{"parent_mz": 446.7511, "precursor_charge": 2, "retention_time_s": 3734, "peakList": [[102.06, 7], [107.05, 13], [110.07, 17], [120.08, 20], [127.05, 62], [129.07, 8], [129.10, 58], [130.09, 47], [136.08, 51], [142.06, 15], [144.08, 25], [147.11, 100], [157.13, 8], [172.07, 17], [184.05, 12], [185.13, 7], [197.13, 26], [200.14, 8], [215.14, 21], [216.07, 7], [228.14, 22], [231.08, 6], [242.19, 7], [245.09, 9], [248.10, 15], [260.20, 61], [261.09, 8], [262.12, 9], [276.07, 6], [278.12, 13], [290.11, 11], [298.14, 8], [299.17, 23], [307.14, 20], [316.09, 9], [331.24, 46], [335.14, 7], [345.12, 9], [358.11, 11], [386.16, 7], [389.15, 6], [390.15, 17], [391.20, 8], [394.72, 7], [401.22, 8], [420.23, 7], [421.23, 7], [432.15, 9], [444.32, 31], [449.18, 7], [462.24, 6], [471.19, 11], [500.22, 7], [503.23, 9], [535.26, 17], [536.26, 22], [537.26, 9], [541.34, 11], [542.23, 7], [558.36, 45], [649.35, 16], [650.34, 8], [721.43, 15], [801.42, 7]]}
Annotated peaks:
- 147.11: y1
- 260.20: y2
- 331.24: y3
- 444.32: y4
- 558.36: y5
- 721.43: y6
- 172.07: b1
- 335.14: b2
- 449.18: b3
- 129.10: y1-H2O
- 130.09: y1-NH3
- 242.19: y2-H2O
- 541.34: y5-NH3
- 432.15: b3-NH3
- 144.08: a1
- 307.14: a2
- 157.13: internal LA-CO
- 185.13: internal LA
- 200.14: internal NL-CO
- 228.14: internal NL
- 278.12: internal YN
- 299.17: internal NLA
- 391.20: internal YNL
- 462.24: internal YNLA
- 136.08: immonium Y
Potential peptides: {"(+57.02)-NYNLALK": 0.90}
Mods: carbamidomethylation on the N-terminus
Formula: C40H65N11O12
Calculated monoisotopic mass: 891.4814 Da
Precursor mass error: +7.0 ppm
Intensity explained: 58%
Cleavages seen: 6 of 6
Observed mass: 891.488 Da
Stretches of unproven order: none

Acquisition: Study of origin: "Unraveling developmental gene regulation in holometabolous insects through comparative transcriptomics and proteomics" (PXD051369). The sample analysed here came from Bombyx mori. Conditions of this sample: material: whole animal; time: egg, freshly laid (white); stage: egg. Cleavage enzyme: trypsin. Peptides were fragmented with HCD and the spectra were recorded on Orbitrap Exploris 480.